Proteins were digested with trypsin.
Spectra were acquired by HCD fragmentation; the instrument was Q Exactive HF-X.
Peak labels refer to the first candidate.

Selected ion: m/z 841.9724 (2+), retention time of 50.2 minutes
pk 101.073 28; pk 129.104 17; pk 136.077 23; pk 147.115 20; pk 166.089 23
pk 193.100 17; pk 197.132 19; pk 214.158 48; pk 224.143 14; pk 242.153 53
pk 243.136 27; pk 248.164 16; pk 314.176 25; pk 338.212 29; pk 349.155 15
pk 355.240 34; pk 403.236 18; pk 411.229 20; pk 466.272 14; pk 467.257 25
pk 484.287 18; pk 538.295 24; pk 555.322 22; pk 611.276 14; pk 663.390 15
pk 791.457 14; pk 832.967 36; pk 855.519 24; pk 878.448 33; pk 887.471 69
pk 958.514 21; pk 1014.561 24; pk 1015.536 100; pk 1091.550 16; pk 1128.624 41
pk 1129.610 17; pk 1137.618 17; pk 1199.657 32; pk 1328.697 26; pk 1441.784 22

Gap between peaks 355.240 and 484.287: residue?
The residue matching the gap of 129.047 is glutamate (E), residue mass 129.043.

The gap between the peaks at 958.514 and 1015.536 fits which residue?
The residue mass of glycine (G) is 57.021, which matches the gap of 57.022.

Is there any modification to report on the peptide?
No modification to report.

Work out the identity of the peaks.
m/z 147.115: y_1
m/z 248.164: y_2
m/z 411.229: y_3
m/z 887.471: y_7
m/z 958.514: y_8
m/z 1015.536: y_9
m/z 1128.624: y_10
m/z 1199.657: y_11
m/z 1328.697: y_12
m/z 1441.784: y_13
m/z 242.153: b_2
m/z 355.240: b_3
m/z 484.287: b_4
m/z 555.322: b_5
m/z 129.104: y_1-H2O
m/z 224.143: b_2-H2O
m/z 338.212: b_3-NH3
m/z 466.272: b_4-H2O
m/z 467.257: b_4-NH3
m/z 538.295: b_5-NH3
m/z 101.073: a_1
m/z 214.158: a_2
m/z 832.967: precursor-H2O 2+
m/z 243.136: int LE
m/z 314.176: int LEA
m/z 136.077: immonium Y

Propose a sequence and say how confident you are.
QLLEALGAPEHLYTK - 99%

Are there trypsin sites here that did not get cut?
No missed sites.

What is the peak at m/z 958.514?
The peak at m/z 958.514 is assigned to y_8, which represents the last 8 residues (APEHLYTK), charge 1+.

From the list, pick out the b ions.
b2, b3, b4 and b5.

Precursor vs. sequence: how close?
That is an error of +15.6 ppm, since the calculated m/z is 841.9592.